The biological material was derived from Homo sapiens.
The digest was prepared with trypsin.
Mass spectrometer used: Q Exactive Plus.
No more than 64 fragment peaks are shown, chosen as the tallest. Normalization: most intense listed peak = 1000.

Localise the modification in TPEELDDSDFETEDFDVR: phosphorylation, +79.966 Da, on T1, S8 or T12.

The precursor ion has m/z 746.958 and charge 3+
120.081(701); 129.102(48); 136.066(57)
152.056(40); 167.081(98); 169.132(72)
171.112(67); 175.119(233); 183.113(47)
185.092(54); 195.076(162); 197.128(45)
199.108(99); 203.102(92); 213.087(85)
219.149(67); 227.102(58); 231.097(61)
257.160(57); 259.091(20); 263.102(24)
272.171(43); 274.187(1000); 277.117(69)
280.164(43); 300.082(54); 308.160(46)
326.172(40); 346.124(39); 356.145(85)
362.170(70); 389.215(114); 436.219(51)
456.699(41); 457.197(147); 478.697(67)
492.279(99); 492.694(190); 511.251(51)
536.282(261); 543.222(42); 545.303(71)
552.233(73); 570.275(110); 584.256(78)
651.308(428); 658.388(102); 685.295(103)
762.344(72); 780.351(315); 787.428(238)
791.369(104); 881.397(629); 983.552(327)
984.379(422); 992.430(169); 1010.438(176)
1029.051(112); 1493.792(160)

The modification resides on S8; written in full, TPEELDDS[+79.9663]DFETEDFDVR. y7 at 881.397 and y8 at 1010.438 will fit S8 but will not fit T12. Checked against b2 at 199.108 and b5 at 570.275: S8 fits, no fit for T1.

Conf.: firm, 99%
Fragment matches: 175.119 [y1]; 274.187 [y2]; 389.215 [y3]; 536.282 [y4]; 651.308 [y5]; 780.351 [y6]; 881.397 [y7]; 1010.438 [y8]; 199.108 [b2]; 570.275 [b5]; 257.160 [y2-NH3]; 762.344 [y6-H2O]; 992.430 [y8-H2O]; 984.379 [b9-H3PO4]; 171.112 [a2]; 203.102 [ET-CO internal]; 213.087 [ET-H2O internal]; 227.102 [PE internal]; 231.097 [ET internal]; 259.091 [EE internal]; 263.102 [DF internal]; 277.117 [FE internal]; 346.124 [TED internal]; 356.145 [PEE internal]; 362.170 [FDV internal]; 584.256 [PEELD internal]; 120.081 [Imm-F]